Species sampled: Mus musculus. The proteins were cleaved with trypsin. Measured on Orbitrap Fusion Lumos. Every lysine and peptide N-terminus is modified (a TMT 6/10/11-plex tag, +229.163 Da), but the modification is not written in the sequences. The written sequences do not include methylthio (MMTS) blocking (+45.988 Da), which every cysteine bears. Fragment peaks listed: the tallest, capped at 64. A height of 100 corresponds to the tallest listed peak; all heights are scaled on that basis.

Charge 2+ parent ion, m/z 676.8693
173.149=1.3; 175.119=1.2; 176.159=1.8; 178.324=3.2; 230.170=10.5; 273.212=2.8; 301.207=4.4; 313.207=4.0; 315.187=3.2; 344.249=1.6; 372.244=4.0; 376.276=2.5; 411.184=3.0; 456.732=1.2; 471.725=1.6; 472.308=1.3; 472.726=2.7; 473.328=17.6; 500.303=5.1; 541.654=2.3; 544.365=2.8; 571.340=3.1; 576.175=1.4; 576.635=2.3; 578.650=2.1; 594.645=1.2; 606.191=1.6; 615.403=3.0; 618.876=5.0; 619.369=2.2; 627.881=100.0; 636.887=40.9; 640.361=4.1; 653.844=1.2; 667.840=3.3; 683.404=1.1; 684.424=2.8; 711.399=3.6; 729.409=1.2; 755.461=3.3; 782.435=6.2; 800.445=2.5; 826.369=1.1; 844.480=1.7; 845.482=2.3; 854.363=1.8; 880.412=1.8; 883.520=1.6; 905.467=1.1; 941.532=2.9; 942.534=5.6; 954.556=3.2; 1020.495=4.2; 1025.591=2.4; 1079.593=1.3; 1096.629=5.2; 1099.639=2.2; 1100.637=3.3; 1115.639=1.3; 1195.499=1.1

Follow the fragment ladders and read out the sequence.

Precursor m/z 676.8693 at 2+ works out to 1351.724 Da neutral mass.

Take water plus a proton (19.018) as the start and read the y series from the C-terminus:
y1 376.276: +357.258 = K(+229.16)
y2 473.328: +97.052 = P
y3 544.365: +71.037 = A
y4 615.403: +71.038 = A
Mass difference, last y ion to MH+: 737.33 = an unassigned stretch

b series, read from the N-terminus, starting from a proton (1.007):
b1 301.207: +300.200 = A with the terminal +229.16
b2 372.244: +71.037 = A
b3 500.303: +128.059 = Q
b4 571.340: +71.037 = A
b 880.412: +309.072 = an unassigned stretch
Going from the last b ion to the whole peptide (MH+ minus water): 454.31 = perhaps K(+229.16) + P (order unknown)

Across the two ladders, b 571.340 to the complement of y 615.403: 167.00 = S(+79.97)

The matching sequence is AAQAS[Phospho]AAPK, which has a calculated mass of 1351.727 Da.

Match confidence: 0.99
Peaks accounted for:
230.170: cleaved tag
273.212: a1
301.207: b1
344.249: a2
372.244: b2
376.276: y1
472.308: a3
473.328: y2
500.303: b3
544.365: y3
571.340: b4
615.403: y4
627.881: parent-H3PO4^2
640.361: b5-H3PO4
684.424: y5-H3PO4
711.399: b6-H3PO4
755.461: y6-H3PO4
782.435: b7-H3PO4
880.412: b7
883.520: y7-H3PO4
954.556: y8-H3PO4